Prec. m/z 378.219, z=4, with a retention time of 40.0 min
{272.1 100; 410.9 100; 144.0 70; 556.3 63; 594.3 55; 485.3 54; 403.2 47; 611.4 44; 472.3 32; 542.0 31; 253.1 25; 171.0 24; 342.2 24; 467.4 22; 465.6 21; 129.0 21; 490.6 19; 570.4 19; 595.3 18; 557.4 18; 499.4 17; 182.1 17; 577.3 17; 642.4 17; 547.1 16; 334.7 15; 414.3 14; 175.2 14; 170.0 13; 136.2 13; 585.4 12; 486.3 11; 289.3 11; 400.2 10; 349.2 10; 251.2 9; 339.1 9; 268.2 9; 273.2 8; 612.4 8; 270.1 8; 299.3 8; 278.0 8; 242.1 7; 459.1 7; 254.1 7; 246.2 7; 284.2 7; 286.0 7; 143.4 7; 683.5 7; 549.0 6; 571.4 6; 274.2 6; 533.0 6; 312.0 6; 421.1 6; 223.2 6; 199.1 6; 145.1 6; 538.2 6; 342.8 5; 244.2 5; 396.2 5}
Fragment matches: 175.2 -> y1 +R; 272.1 -> y2 +P; 400.2 -> y3 +K; 570.4 -> y5 +GL; 683.5 -> y6 +I; 342.2 -> y6^2; 410.9 -> y7^2 +H; 467.4 -> y8^2 +L; 549.0 -> y9^2 +Y; 144.0 -> b2^2 +[Formyl]-EK; 577.3 -> b4 +QY; 289.3 -> b4^2; 499.4 -> b8^2; 268.2 -> b2-18; 396.2 -> b3-18; 414.3 -> b3 or b6^2; 136.2 -> immonium Y; 571.4 -> y5 iso1
Candidate peptides: {"[Formyl]-EKQYLHIGLKPR": 0.65, "EK[Formyl]QYLHIGLKPR": 0.15, "another sequence or form": 0.20}
Neutral mass: 1508.847 Da

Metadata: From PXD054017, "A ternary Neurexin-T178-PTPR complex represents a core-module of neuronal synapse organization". The study's record names Mus musculus and Rattus norvegicus. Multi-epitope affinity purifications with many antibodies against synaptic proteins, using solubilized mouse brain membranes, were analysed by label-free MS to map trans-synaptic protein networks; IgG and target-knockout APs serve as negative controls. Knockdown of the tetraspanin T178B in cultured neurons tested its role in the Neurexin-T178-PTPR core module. Conditions of this sample: material: brain membrane fraction; treatment: affinity purification with anti-NLGN2; method: Orbitrap Elite, CID top10. The protein sample was treated with trypsin for digestion. Fragment masses are of low resolution, good to about 0.5 m/z.